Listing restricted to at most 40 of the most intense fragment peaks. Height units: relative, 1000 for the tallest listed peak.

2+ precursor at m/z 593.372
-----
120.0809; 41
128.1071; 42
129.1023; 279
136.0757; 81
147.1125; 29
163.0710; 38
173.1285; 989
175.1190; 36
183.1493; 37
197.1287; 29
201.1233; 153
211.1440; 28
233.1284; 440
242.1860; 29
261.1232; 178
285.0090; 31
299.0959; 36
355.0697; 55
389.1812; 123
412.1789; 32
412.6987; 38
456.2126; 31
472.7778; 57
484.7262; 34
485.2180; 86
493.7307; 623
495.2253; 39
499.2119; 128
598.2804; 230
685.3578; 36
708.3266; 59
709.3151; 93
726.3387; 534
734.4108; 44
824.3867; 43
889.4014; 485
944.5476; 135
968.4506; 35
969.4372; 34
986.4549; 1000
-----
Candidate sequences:
1. LKPLMTELLK, outside chance, 30%
Measured neutral mass: 1184.729 Da
Assignments: 129.1023 is y1-H2O+, 147.1125 is y1+, 242.1860 is b2+, 472.7778 is y8++, 734.4108 is y6+, 944.5476 is y8+

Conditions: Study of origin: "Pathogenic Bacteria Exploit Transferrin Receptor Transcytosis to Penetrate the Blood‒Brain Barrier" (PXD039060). The sample analysed here came from Homo sapiens. Sample conditions: strain: HBMEC (human brain microvascular endothelial cells). The proteins were cleaved with trypsin. Spectra were recorded on Q Exactive HF using HCD fragmentation.